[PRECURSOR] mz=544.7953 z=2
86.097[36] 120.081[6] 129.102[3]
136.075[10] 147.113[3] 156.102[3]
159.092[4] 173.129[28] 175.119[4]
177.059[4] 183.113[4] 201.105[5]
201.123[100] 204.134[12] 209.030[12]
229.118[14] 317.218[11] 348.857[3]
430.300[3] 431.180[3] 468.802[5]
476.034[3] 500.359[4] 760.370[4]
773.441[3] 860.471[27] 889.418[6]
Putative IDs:
  DISDDILIGK (secure, 99%)
Modified residues: none
Molecular formula: C47H81N11O18
Monoisotopic mass: 1087.5761 Da
Error: -0.1 ppm
Backbone bonds with an ion: 7 of 9
From protein: RNA-binding protein RMD9, mitochondrial (RMD9, P53140)
Location: 197-206
Species: Saccharomyces cerevisiae
Fragment ions:
201.123: a2+
86.097: imm L/I
860.471: y8+
229.118: b2+
204.134: y2+
317.218: y3+
147.113: y1+
129.102: y1-H2O+
431.180: b4+
430.300: y4+
773.441: y7+

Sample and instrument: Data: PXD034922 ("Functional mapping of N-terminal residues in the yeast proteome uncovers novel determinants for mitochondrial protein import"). Sample from Saccharomyces cerevisiae. Proteins were proteolysed with trypsin. Acquisition: HCD on Q Exactive.